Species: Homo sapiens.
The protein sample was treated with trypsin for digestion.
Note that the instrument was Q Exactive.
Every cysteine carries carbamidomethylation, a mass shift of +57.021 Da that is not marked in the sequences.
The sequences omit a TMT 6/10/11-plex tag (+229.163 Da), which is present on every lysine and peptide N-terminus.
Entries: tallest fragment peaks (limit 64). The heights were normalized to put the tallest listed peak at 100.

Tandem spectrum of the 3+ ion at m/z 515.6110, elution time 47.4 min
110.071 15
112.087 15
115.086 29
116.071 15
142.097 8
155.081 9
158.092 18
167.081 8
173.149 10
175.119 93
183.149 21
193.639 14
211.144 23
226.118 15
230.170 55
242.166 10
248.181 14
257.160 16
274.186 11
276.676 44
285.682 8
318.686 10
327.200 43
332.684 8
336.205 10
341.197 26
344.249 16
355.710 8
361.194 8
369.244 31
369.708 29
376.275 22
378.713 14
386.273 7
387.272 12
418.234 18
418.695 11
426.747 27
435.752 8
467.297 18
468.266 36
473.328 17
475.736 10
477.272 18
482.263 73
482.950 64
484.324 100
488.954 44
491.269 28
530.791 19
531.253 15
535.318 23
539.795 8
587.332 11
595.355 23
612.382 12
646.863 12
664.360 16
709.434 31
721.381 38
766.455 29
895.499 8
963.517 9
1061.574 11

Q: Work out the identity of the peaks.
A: immonium R-NH3 = 112.087; int(GP) = 155.081; y1-NH3 = 158.092; y1 = 175.119; int(PL-CO) = 183.149; b1++ = 193.639; int(PL) = 211.144; int(PQ) = 226.118; cleaved tag = 230.170; b2++ = 242.166; y2-NH3 = 257.160; y2 = 274.186; b3-H3PO4++ = 276.676; b4-H3PO4++ = 341.197; b5-H3PO4++ = 369.708; b1 = 386.273; y3 = 387.272; b6-H3PO4++ = 418.234; b5++ = 418.695; y4-NH3 = 467.297; b7-H3PO4++ = 482.263; precursor-H3PO4+++ = 482.950; y4 = 484.324; b8-H3PO4++ = 530.791; b7++ = 531.253; b9-H3PO4++ = 587.332; y5-NH3 = 595.355; y5 = 612.382; y6 = 709.434; y7 = 766.455; y8 = 895.499; b7-H3PO4 = 963.517; y10-H3PO4 = 1061.574

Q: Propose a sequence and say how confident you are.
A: RPS[+79.9663]EGPQPLVR
ID confidence: 99%